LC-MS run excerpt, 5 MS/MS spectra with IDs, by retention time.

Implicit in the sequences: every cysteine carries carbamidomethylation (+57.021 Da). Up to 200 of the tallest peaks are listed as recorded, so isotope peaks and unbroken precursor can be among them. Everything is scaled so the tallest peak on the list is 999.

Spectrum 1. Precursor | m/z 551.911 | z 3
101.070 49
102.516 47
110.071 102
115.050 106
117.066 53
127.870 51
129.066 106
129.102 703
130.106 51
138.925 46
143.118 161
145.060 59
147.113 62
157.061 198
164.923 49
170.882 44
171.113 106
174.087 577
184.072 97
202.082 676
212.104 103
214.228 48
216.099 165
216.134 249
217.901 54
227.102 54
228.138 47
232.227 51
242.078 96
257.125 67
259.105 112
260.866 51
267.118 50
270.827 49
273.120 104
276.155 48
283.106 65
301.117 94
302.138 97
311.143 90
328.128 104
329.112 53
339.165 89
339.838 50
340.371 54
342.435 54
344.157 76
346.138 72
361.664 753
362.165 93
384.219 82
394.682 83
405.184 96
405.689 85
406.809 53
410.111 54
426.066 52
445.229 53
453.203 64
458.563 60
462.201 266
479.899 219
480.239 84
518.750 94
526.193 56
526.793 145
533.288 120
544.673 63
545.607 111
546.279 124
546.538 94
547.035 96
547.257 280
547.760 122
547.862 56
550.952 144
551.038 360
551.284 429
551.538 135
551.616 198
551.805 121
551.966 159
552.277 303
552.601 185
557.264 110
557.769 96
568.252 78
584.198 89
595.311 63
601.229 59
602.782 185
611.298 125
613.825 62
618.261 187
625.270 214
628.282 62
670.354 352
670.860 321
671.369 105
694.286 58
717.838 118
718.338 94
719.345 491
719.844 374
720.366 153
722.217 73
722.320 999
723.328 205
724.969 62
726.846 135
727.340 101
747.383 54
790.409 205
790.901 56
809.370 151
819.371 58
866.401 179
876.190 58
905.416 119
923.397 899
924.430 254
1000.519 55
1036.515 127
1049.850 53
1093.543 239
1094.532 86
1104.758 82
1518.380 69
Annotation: 101.070 (imm(Q)) | 110.071 (imm(H)) | 115.050 (int GG) | 117.066 (int SG-CO) | 129.066 (y2++) | 143.118 (int GL-CO) | 145.060 (int SG) | 171.113 (int GL) | 174.087 (a2) | 184.072 (b2-H2O) | 202.082 (b2) | 216.099 (int SQ) | 242.078 (b3-NH3) | 257.125 (y2) | 259.105 (b3) | 273.120 (int SQG) | 328.128 (b4-H2O) | 329.112 (b4-NH3) | 344.157 (y3) | 346.138 (b4) | 361.664 (y7++) | 362.165 (y7++ isotope) | 405.184 (y8++) | 405.689 (y8++ isotope) | 453.203 (y10-H2O++) | 462.201 (y10++) | 518.750 (y11++) | 547.257 (y12++) | 547.760 (y12++ isotope) | 568.252 (y5) | 601.229 (b7-NH3) | 602.782 (y13-NH3++) | 618.261 (b7) | 625.270 (y6) | 722.320 (y7) | 723.328 (y7 isotope) | 809.370 (y8) | 923.397 (y10)
Possible identities: {"NSGSSQGLGGSPGSHSHT": "99%"}
Formula: C64H100N24O28
Precursor neutral mass: 1652.711 Da
Order taken from the database: N1-S2, S5-Q6, S14-H15, H17-T18

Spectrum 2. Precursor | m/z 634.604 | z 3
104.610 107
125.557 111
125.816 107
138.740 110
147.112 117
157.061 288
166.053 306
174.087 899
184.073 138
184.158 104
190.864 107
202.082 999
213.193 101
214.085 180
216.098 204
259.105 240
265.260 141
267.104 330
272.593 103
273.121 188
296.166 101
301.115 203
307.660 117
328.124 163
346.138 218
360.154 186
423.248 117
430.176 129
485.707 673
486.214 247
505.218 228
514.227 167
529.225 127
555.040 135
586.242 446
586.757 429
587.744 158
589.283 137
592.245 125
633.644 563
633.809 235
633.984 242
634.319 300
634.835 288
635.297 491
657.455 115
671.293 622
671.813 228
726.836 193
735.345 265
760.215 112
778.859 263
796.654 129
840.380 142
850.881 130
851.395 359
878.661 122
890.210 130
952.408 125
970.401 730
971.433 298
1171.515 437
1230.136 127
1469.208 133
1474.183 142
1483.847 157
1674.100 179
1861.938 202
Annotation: 166.053 (y1) | 174.087 (a2) | 184.073 (b2-H2O) | 202.082 (b2) | 216.098 (int SQ) | 259.105 (b3) | 267.104 (y2) | 273.121 (int SQG) | 328.124 (b4-H2O) | 346.138 (b4) | 360.154 (int GSSQ) | 485.707 (y9++) | 505.218 (y4) | 529.225 (y10++) | 586.242 (y12++) | 592.245 (y5) | 671.293 (y14++) | 778.859 (y16++) | 850.881 (y18++) | 952.408 (y9-H2O) | 970.401 (y9)
Possible identities: {"NSGSSQGLGGSPGSHSHTTM[Oxidation]": "99%"}
Formula: C73H116N26O32S
Precursor neutral mass: 1900.790 Da
Order taken from the database: N1-S2, S5-Q6, G7-L8, P12-H15, H17-T18

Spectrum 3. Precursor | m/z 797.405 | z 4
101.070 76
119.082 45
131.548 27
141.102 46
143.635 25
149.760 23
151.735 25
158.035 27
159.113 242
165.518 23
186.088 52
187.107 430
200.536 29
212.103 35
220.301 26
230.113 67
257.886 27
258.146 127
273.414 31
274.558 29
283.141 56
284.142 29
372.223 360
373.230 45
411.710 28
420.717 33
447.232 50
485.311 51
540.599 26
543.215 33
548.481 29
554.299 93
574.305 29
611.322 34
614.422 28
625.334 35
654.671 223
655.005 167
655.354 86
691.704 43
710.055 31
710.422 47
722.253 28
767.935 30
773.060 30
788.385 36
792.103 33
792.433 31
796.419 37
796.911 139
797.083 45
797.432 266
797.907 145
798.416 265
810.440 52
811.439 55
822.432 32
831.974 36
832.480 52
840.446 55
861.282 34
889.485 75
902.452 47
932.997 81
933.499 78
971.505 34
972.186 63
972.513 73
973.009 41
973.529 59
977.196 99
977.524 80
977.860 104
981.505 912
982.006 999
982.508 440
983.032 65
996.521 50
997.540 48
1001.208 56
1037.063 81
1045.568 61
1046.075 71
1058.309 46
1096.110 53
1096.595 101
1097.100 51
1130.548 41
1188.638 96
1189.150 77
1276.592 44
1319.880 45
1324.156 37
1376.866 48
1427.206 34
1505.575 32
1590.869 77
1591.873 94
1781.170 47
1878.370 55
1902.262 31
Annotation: 101.070 (imm(Q)) | 159.113 (a2) | 186.088 (int AN) | 187.107 (b2) | 212.103 (int QT-H2O) | 230.113 (int QT) | 258.146 (b3) | 283.141 (int PAN) | 372.223 (y4) | 373.230 (y4 isotope) | 485.311 (y5) | 554.299 (int PANSAL) | 654.671 (y18+++) | 655.005 (y18+++ isotope) | 710.422 (y13++) | 767.935 (y14++) | 811.439 (b9) | 822.432 (y8) | 932.997 (y17++) | 933.499 (y17++ isotope) | 971.505 (b28+++) | 981.505 (y18++) | 982.006 (y18++ isotope) | 982.508 (y18++ 2nd isotope) | 996.521 (b11) | 1188.638 (y11-NH3) | 1324.156 (y25++)
Possible identities: {"SVAPANSALGQTQPSDQDTLVQRAEHIPAGK": "90%"}
Formula: C134H220N42O48
Protein's organism: Homo sapiens
Precursor neutral mass: 3185.591 Da
Order taken from the database: S1-V2, P4-N6, S7-L9, G10-Q11, T12-Q13, S15-Q17, T19-R23, A24-H26, A29-K31

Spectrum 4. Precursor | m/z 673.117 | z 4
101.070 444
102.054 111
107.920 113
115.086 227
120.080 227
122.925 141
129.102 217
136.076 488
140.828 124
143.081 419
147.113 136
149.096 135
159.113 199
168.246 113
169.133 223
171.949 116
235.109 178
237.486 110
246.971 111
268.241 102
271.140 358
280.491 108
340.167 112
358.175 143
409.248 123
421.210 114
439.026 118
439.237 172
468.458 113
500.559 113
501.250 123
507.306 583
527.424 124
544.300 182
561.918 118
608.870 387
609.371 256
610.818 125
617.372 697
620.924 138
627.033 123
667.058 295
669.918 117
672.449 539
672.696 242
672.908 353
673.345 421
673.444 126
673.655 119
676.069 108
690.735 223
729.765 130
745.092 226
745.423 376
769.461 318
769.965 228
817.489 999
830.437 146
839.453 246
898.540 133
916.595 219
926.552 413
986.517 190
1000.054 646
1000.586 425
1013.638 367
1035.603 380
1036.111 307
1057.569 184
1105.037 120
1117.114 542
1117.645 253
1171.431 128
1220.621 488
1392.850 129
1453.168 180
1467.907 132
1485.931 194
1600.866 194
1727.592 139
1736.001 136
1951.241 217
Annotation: 101.070 (imm(Q)) | 102.054 (imm(E)) | 115.086 (a2) | 120.080 (imm(F)) | 129.102 (y1-H2O) | 136.076 (imm(Y)) | 143.081 (b2) | 147.113 (y1) | 271.140 (b3) | 358.175 (b4) | 409.248 (y8++) | 421.210 (int SVYA) | 507.306 (y10++) | 617.372 (y6) | 817.489 (y8) | 898.540 (y9-H2O) | 1000.054 (y20++) | 1117.114 (y22++)
Possible identities: {"AAQSVYAFSARPLAGGEPVSLGSLRGK": "90%"}
Formula: C119H193N35O36
Protein's organism: Homo sapiens
Precursor neutral mass: 2688.439 Da
Order taken from the database: Y6-A7, F8-E17, P18-V19, S20-L21, G22-G26

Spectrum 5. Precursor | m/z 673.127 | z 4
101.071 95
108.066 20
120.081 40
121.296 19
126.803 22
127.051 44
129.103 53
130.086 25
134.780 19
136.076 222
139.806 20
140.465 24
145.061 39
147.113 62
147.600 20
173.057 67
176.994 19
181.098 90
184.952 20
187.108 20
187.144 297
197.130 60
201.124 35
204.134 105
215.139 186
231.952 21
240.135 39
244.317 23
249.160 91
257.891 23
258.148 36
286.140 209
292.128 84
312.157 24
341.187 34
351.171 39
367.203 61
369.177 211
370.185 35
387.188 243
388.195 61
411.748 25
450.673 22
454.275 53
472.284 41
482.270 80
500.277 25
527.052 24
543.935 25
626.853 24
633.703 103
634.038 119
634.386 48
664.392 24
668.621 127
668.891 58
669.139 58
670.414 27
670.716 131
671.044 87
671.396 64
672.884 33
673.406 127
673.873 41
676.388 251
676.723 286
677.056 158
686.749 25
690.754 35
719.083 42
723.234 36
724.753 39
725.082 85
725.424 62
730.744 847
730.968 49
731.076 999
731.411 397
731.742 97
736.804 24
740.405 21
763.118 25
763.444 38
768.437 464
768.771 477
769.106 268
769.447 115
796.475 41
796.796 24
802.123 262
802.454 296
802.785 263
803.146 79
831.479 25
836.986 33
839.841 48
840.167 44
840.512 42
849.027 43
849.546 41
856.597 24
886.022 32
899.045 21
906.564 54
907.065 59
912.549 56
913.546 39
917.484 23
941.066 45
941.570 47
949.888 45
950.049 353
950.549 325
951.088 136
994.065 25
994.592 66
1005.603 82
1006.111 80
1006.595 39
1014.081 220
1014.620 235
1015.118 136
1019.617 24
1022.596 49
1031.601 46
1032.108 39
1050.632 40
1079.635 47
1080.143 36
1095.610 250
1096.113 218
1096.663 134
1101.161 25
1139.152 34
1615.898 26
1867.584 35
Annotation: 101.071 (imm(Q)) | 129.103 (y1-H2O) | 130.086 (y1-NH3) | 136.076 (imm(Y)) | 145.061 (a2) | 147.113 (y1) | 173.057 (b2) | 187.108 (y2-NH3) | 187.144 (int LT-CO) | 197.130 (int LT-H2O) | 204.134 (y2) | 215.139 (int LT) | 258.148 (a3) | 286.140 (b3) | 292.128 (int YQ) | 367.203 (y3) | 369.177 (b4-H2O) | 387.188 (b4) | 388.195 (b4 isotope) | 454.275 (y8++) | 500.277 (b5) | 633.703 (y17+++) | 634.038 (y17+++ isotope) | 668.621 (prec-H2O++++) | 676.388 (y18+++) | 676.723 (y18+++ isotope) | 677.056 (y18+++ 2nd isotope) | 730.744 (y19+++) | 731.076 (y19+++ isotope) | 731.411 (y19+++ 2nd isotope) | 731.742 (y19+++ 3rd isotope) | 768.437 (y20+++) | 768.771 (y20+++ isotope) | 769.106 (y20+++ 2nd isotope) | 802.123 (y21+++) | 802.454 (y21+++ isotope) | 802.785 (y21+++ 2nd isotope) | 950.049 (y17++) | 950.549 (y17++ isotope) | 1014.081 (y18++) | 1095.610 (y19++) | 1096.113 (y19++ isotope)
Possible identities: {"GDLTLYQSNTILRHLGRTLGLYGK": "90%"}
Formula: C120H197N35O35
Protein's organism: Homo sapiens
Precursor neutral mass: 2688.479 Da
Order taken from the database: G1-D2, S8-G16, R17-L21

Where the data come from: Origin (species): Homo sapiens. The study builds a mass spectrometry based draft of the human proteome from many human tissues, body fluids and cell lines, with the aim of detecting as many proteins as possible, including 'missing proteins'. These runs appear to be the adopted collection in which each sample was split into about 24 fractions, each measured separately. The fragmentation method was HCD.